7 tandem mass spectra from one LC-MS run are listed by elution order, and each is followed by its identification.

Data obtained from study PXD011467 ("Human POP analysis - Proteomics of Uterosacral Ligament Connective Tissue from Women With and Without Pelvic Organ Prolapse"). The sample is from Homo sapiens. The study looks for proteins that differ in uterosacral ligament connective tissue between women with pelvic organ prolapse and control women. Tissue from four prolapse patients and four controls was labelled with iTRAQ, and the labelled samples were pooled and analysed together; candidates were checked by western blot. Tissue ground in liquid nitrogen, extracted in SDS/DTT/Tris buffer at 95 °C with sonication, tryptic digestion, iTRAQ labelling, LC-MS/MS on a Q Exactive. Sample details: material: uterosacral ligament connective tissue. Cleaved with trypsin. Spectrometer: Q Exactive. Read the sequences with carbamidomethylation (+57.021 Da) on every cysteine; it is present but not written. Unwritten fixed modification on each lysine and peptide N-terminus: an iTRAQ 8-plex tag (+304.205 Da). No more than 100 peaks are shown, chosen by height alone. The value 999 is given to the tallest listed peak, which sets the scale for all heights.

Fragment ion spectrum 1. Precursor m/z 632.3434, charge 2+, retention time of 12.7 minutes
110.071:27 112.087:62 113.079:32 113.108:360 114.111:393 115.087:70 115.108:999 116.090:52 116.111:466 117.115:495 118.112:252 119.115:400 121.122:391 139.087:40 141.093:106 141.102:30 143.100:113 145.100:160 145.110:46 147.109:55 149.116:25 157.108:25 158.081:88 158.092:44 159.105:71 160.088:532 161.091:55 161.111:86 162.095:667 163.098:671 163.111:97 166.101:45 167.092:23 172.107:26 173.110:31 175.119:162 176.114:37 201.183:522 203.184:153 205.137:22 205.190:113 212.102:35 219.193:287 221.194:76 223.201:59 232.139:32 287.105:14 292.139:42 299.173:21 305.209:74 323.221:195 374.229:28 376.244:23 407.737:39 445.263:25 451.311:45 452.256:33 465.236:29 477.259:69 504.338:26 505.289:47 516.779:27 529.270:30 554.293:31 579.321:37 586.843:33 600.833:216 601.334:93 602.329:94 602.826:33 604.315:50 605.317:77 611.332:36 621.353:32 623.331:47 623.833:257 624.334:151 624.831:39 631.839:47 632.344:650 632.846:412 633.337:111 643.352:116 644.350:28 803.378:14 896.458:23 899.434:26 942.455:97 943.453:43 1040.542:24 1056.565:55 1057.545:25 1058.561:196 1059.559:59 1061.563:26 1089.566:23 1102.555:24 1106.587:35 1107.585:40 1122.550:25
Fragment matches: y1 at 175.119; y2 at 232.139; y6 at 643.352; b1 at 465.236; b2 at 621.353; b6++ at 516.779; b7 at 1089.566; y1-H2O at 157.108; y1-NH3 at 158.092; y5-NH3 at 529.270; b2-NH3 at 604.315; prec-H2O++ at 623.331; prec-NH3++ at 623.833; prec++ at 632.344; immonium R-NH3 at 112.087; reporter at 113.108; reporter at 114.111; reporter at 115.108; reporter at 116.111; reporter at 117.115; reporter at 118.112; reporter at 119.115; reporter at 121.122; prec-NH3++ isotope at 624.334; prec-NH3++ 2nd isotope at 624.831; prec++ isotope at 632.846; y6 isotope at 644.350
Proposed peptide: CRPNVTGR
Assignment confidence: fairly high
Modifications: only the fixed ones; Source protein: Laminin subunit alpha-5 (LAMA5, O15230)

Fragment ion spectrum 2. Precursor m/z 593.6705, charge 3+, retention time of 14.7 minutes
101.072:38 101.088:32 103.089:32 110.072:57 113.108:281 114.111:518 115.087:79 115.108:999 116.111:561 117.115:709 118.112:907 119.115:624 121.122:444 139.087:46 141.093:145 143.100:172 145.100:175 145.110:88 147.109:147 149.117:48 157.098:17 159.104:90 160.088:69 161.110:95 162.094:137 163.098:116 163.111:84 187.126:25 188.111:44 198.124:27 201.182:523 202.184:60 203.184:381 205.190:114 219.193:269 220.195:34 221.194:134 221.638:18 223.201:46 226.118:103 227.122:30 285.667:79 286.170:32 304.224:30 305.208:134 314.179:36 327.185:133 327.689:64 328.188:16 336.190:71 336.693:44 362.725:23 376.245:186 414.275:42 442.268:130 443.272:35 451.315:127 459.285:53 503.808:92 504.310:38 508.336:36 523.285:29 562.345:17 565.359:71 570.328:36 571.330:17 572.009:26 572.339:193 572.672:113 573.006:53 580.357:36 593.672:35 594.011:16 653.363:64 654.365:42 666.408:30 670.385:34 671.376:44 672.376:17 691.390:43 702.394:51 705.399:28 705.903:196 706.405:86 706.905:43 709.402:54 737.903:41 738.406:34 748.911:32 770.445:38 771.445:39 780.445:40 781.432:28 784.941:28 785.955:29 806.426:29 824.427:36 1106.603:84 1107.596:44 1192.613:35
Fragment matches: y1 at 451.315; y2 at 580.357; y3 at 709.402; y4 at 824.427; y6++ at 702.394; b1 at 376.245; b2 at 523.285; y2-H2O at 562.345; y3-H2O at 691.390; y4-H2O at 806.426; y6-CH4SO++ at 670.385; b2-CH4SO at 459.285; prec-CH4SO+++ at 572.339; prec+++ at 593.672; reporter at 113.108; reporter at 114.111; reporter at 115.108; reporter at 116.111; reporter at 117.115; reporter at 118.112; reporter at 119.115; reporter at 121.122; prec-CH4SO+++ isotope at 572.672; prec-CH4SO+++ 2nd isotope at 573.006; prec+++ isotope at 594.011
Proposed peptide: AM[+15.9949]KDEEK
Assignment confidence: fairly high
Modifications: oxidation on M2

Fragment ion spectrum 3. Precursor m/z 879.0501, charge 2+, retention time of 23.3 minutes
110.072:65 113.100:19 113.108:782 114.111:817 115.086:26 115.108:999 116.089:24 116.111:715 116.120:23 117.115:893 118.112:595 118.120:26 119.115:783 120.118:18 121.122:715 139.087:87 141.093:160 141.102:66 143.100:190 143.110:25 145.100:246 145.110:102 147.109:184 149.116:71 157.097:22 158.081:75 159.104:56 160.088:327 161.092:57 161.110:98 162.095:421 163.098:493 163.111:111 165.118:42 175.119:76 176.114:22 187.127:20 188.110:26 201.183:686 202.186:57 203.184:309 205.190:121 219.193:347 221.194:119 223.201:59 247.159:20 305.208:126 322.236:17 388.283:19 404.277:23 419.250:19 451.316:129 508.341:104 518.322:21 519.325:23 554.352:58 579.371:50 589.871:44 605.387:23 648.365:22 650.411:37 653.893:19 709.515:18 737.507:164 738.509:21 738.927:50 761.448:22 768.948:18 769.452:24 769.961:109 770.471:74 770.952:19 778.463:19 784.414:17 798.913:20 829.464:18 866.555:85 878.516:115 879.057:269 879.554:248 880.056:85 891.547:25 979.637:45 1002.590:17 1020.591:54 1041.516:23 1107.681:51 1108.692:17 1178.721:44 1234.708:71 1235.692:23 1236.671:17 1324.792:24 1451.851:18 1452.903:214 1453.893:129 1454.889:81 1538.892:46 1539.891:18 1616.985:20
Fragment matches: y1 at 451.316; y2 at 508.341; y3 at 579.371; y4 at 650.411; y5 at 778.463; y6 at 891.547; y7 at 1020.591; b1 at 737.507; b2 at 866.555; b3 at 979.637; b4 at 1107.681; b4++ at 554.352; b5 at 1178.721; b5++ at 589.871; b7++ at 653.893; y5-NH3 at 761.448; y7-H2O at 1002.590; a1 at 709.515; prec++ at 879.057; reporter at 113.108; reporter at 114.111; reporter at 115.108; reporter at 116.111; reporter at 116.120; reporter at 117.115; reporter at 118.112; reporter at 118.120; reporter at 119.115; reporter at 120.118; reporter at 121.122; b1 isotope at 738.509; prec++ isotope at 879.554; prec++ 2nd isotope at 880.056; b4 isotope at 1108.692
Proposed peptide: KELQAAGK
Assignment confidence: fairly high
Modifications: only the fixed ones; Source protein: Glucose-6-phosphate isomerase (GPI, P06744)

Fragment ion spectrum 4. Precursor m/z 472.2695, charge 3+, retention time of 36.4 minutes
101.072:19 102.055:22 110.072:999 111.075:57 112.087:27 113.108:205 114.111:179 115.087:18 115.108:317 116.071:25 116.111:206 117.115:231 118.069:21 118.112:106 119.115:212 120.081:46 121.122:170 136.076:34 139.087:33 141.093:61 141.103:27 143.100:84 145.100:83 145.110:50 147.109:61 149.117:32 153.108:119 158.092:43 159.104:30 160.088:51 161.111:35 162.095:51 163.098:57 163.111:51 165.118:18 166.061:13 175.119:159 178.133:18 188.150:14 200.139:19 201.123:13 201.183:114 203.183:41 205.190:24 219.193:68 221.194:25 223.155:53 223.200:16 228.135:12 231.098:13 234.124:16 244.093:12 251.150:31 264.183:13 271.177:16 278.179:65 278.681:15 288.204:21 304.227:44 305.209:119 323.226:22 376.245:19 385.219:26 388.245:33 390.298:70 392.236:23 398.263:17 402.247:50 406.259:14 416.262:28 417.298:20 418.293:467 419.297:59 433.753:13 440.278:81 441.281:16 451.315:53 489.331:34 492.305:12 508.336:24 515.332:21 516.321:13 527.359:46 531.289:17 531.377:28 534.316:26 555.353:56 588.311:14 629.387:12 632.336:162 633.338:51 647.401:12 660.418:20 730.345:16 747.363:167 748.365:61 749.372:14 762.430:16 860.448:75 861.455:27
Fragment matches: y1 at 175.119; y2 at 288.204; y3 at 402.247; y4 at 531.289; y5 at 632.336; y6 at 747.363; y7 at 860.448; b1 at 418.293; b2 at 555.353; b2++ at 278.179; b4++ at 392.236; y1-NH3 at 158.092; y2-NH3 at 271.177; y3-NH3 at 385.219; y6-NH3 at 730.345; b5-H2O++ at 433.753; a1 at 390.298; a2 at 527.359; internal-NL-CO at 200.139; internal-HI-CO at 223.155; internal-NL at 228.135; internal-TE at 231.098; internal-EN at 244.093; internal-HI at 251.150; immonium E at 102.055; immonium H at 110.072; immonium R-NH3 at 112.087; reporter at 113.108; reporter at 114.111; reporter at 115.108; reporter at 116.111; reporter at 117.115; reporter at 118.112; reporter at 119.115; reporter at 121.122; immonium H isotope at 111.075; b2++ isotope at 278.681; b1 isotope at 419.297; y5 isotope at 633.338; y6 isotope at 748.365; y6 2nd isotope at 749.372; y7 isotope at 861.455
Proposed peptide: LHIDTENLR
Assignment confidence: high
Modifications: only the fixed ones; Source protein: Sarcolemmal membrane-associated protein (SLMAP, Q14BN4)

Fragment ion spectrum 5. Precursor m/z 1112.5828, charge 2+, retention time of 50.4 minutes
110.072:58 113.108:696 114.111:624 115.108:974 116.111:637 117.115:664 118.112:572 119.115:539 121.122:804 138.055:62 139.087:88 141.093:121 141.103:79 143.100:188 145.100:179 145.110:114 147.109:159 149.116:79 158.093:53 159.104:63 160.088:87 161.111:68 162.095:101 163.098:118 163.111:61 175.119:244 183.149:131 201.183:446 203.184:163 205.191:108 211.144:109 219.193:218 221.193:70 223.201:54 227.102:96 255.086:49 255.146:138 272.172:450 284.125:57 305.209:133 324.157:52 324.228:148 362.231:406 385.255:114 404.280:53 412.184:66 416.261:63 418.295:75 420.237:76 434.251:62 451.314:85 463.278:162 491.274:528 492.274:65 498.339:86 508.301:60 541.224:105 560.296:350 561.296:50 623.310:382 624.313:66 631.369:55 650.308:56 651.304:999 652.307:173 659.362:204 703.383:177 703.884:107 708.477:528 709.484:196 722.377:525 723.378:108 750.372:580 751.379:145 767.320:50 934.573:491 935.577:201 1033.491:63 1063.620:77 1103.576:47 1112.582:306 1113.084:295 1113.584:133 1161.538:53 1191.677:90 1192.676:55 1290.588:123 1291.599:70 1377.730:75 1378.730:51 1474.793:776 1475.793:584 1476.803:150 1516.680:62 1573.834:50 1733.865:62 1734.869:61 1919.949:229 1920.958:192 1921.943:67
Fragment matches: y1 at 175.119; y2 at 272.172; y3 at 385.255; y4 at 498.339; y6 at 708.477; y8 at 934.573; y9 at 1063.620; y10 at 1191.677; y12 at 1377.730; y13 at 1474.793; y14 at 1573.834; y15 at 1733.865; b1 at 362.231; b2 at 491.274; b3 at 651.304; b4 at 750.372; b7 at 1033.491; b8 at 1161.538; b9 at 1290.588; b11 at 1516.680; y1-NH3 at 158.093; y2-NH3 at 255.146; a2 at 463.278; a3 at 623.310; a4 at 722.377; prec-H2O++ at 1103.576; prec++ at 1112.582; internal-PI-CO at 183.149; internal-PI at 211.144; internal-EP at 227.102; internal-PGE at 284.125; internal-PIL at 324.228; internal-PGEQ at 412.184; internal-PGEQE at 541.224; whole tag at 305.209; reporter at 113.108; reporter at 114.111; reporter at 115.108; reporter at 116.111; reporter at 117.115; reporter at 118.112; reporter at 119.115; reporter at 121.122; b2 isotope at 492.274; a3 isotope at 624.313; b3 isotope at 652.307; y6 isotope at 709.484; a4 isotope at 723.378; b4 isotope at 751.379; y8 isotope at 935.577; prec++ isotope at 1113.084; prec++ 2nd isotope at 1113.584; y10 isotope at 1192.676; b9 isotope at 1291.599; y12 isotope at 1378.730; y13 isotope at 1475.793; y13 2nd isotope at 1476.803; y15 isotope at 1734.869
Proposed peptide: GECVPGEQEPEPILIPR
Assignment confidence: high
Modifications: only the fixed ones; Source protein: Protein AMBP (AMBP, P02760)

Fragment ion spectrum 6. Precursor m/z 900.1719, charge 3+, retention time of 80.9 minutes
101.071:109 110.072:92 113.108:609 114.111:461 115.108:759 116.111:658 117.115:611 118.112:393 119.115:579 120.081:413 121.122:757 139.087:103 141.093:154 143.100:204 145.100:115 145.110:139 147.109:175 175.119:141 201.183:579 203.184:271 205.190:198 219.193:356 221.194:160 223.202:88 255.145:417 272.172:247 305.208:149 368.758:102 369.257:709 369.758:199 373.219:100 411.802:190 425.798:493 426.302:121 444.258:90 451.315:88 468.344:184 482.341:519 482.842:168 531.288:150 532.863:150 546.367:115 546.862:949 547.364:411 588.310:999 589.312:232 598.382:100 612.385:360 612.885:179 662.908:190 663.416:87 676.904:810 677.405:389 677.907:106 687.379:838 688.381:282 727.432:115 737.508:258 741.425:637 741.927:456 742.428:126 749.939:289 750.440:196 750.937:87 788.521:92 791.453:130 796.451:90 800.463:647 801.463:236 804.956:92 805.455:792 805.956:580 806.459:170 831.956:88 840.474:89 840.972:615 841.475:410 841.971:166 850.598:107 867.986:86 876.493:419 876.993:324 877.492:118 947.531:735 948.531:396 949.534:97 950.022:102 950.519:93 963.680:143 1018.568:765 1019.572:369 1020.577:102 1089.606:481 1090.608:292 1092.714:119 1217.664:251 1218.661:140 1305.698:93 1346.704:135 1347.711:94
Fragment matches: y1 at 175.119; y2 at 272.172; y3 at 373.219; y4 at 444.258; y5 at 531.288; y6 at 588.310; y7 at 687.379; y8 at 800.463; y9 at 947.531; y10 at 1018.568; y11 at 1089.606; y12 at 1217.664; y13 at 1346.704; b1 at 737.508; b1++ at 369.257; b2 at 850.598; b2++ at 425.798; b3 at 963.680; b3++ at 482.341; b4 at 1092.714; b4++ at 546.862; b5++ at 612.385; b6++ at 676.904; b7++ at 741.425; b8++ at 805.455; b9++ at 840.972; b10++ at 876.493; b11++ at 950.022; y2-NH3 at 255.145; b8-H2O++ at 796.451; b10-NH3++ at 867.986; immonium Q at 101.071; reporter at 113.108; reporter at 114.111; reporter at 115.108; reporter at 116.111; reporter at 117.115; reporter at 118.112; reporter at 119.115; reporter at 121.122; b1++ isotope at 369.758; b2++ isotope at 426.302; b3++ isotope at 482.842; b4++ isotope at 547.364; y6 isotope at 589.312; b5++ isotope at 612.885; b6++ isotope at 677.405; b6++ 2nd isotope at 677.907; y7 isotope at 688.381; b7++ isotope at 741.927; b7++ 2nd isotope at 742.428; y8 isotope at 801.463; b8++ isotope at 805.956; b8++ 2nd isotope at 806.459; b9++ isotope at 841.475; b9++ 2nd isotope at 841.971; b10++ isotope at 876.993; b10++ 2nd isotope at 877.492; y9 isotope at 948.531; y9 2nd isotope at 949.534; b11++ isotope at 950.519; y10 isotope at 1019.572; y10 2nd isotope at 1020.577; y11 isotope at 1090.608; y12 isotope at 1218.661; y13 isotope at 1347.711
Proposed peptide: KLLEMEEQAAFLVGSATPR
Assignment confidence: high
Modifications: only the fixed ones; Source protein: Amine oxidase [copper-containing] 3 (AOC3, Q16853)

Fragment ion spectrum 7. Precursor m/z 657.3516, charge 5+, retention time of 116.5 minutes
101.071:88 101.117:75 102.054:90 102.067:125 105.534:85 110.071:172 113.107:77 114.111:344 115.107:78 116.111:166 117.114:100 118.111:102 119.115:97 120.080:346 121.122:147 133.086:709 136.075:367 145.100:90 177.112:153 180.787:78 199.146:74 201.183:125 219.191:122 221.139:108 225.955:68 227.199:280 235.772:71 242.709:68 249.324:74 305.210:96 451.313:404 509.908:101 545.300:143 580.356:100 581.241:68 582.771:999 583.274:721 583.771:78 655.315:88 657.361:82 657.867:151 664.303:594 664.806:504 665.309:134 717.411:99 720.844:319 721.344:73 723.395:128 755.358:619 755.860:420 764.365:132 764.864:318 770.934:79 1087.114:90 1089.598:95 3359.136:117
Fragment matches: y1 at 451.313; y2 at 580.356; y3 at 717.411; y6 at 1089.598; y6++ at 545.300; b7++ at 582.771; b8++ at 664.303; b9++ at 720.844; b10++ at 764.365; b10-H2O++ at 755.358; immonium Q at 101.071; immonium E at 102.054; immonium H at 110.071; immonium Y at 136.075; whole tag at 305.210; reporter at 113.107; reporter at 114.111; reporter at 115.107; reporter at 116.111; reporter at 117.114; reporter at 118.111; reporter at 119.115; reporter at 121.122; b7++ isotope at 583.274; b7++ 2nd isotope at 583.771; b8++ isotope at 664.806; b8++ 2nd isotope at 665.309; b9++ isotope at 721.344; b10-H2O++ isotope at 755.860
Proposed peptide: RMPCAEDYLSVVLNQLCVLHEK
Assignment confidence: fairly high
Modifications: only the fixed ones; Source protein: Albumin (ALB, P02768)